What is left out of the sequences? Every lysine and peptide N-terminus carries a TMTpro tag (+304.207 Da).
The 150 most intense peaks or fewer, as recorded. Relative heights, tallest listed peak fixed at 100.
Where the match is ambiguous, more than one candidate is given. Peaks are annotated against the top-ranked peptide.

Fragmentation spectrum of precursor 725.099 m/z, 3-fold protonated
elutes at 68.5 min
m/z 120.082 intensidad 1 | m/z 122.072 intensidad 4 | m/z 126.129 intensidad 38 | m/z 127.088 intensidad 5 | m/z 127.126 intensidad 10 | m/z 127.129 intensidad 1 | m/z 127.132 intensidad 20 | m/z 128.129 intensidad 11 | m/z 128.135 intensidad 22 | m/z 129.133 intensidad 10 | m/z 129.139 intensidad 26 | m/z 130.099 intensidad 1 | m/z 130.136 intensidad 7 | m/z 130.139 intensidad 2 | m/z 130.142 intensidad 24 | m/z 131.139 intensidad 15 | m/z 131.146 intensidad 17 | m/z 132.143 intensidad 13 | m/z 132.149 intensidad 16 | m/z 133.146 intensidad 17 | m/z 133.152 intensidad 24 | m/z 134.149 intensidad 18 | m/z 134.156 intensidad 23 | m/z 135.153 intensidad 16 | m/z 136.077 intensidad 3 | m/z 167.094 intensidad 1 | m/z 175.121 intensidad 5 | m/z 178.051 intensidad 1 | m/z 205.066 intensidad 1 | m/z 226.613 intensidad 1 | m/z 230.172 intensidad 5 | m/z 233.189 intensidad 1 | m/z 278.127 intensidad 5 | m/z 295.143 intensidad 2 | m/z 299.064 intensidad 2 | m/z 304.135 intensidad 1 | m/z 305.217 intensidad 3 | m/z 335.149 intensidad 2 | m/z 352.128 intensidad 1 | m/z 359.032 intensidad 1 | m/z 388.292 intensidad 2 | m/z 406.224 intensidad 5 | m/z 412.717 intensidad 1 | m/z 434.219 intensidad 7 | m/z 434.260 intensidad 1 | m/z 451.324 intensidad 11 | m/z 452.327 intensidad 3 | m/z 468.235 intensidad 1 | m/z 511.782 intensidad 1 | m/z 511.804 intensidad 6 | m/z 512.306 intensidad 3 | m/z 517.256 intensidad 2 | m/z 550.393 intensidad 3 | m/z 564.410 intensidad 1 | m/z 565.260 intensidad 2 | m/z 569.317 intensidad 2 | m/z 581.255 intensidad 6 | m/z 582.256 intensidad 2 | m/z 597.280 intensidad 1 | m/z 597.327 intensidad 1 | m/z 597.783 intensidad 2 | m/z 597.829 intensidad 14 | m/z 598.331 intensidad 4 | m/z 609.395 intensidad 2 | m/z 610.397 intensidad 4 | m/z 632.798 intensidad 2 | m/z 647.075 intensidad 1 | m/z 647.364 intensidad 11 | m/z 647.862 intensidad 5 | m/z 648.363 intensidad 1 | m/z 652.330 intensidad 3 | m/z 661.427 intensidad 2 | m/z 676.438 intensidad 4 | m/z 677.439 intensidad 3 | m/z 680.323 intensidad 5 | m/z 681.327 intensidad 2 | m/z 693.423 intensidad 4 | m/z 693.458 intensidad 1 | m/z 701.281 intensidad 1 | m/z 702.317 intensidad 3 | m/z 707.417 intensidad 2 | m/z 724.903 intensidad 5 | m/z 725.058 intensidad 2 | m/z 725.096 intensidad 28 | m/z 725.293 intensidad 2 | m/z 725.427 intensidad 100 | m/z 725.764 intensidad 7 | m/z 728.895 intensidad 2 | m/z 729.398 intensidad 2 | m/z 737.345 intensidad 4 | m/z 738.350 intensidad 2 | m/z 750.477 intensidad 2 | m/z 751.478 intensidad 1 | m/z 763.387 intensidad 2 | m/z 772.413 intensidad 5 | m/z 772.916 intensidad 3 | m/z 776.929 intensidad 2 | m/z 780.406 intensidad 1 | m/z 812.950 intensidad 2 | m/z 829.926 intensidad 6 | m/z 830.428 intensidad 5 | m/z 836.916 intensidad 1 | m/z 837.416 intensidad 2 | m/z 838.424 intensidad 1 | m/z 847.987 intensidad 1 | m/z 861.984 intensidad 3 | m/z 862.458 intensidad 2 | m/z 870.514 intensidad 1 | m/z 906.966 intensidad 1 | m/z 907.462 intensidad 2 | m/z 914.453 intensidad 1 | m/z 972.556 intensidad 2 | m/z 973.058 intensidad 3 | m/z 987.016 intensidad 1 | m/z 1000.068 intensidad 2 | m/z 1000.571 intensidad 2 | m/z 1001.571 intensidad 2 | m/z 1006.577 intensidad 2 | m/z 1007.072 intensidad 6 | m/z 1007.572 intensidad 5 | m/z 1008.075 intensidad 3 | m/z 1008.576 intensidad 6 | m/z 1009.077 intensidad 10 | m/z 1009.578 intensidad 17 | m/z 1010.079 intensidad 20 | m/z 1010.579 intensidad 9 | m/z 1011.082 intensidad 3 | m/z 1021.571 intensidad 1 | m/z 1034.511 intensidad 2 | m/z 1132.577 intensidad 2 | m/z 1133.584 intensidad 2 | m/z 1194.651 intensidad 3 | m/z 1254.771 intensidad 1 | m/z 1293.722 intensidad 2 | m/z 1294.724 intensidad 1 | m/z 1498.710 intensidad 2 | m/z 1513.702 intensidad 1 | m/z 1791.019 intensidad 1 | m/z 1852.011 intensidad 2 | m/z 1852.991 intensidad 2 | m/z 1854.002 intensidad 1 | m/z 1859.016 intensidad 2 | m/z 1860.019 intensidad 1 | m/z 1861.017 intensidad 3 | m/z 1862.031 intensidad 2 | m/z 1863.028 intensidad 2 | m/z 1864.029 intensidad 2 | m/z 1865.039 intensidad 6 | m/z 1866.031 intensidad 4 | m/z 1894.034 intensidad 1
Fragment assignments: 451.324 y1 +K | 550.393 y2 +V | 750.477 y4 +EA | 870.514 y10++ | 434.260 b1 +E | 763.387 b4 +EEA | 862.458 b5 +V | 776.929 b8++ +KEE | 861.984 b10++ +AV | 725.096 parent+++ | 305.217 whole tag | 126.129 tag reporter | 127.126 tag reporter | 127.129 tag reporter | 127.132 tag reporter | 128.129 tag reporter | 128.135 tag reporter | 129.133 tag reporter | 129.139 tag reporter | 130.136 tag reporter | 130.139 tag reporter | 130.142 tag reporter | 131.139 tag reporter | 131.146 tag reporter | 132.143 tag reporter | 132.149 tag reporter | 133.146 tag reporter | 133.152 tag reporter | 134.149 tag reporter | 134.156 tag reporter | 135.153 tag reporter | 452.327 y1 isotope | 751.478 y4 isotope
Possible identities:
1. EEEAVKEEAVK: 90%
Formula: C77[13C]21H164N16[15N]6O31
Source protein: Cell cycle and apoptosis regulator protein 2 (Ccar2, Q8VDP4)
Taxon: Mus musculus
Measured neutral mass: 2172.275 Da

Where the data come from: The material is from Mus musculus. Tissue fractions separated on short gels, in-gel trypsin digestion, TMT 18-plex labelling, pooling, basic pH RP offline fractionation, then nano C18 RP LC-MS/MS (90 min) on Orbitrap Exploris 480 in data-dependent HCD mode. Sample conditions: run type: fraction series; material: cerebellum; fraction: 42. Cleaved with trypsin. MS/MS on Orbitrap Exploris 480, fragmentation by HCD.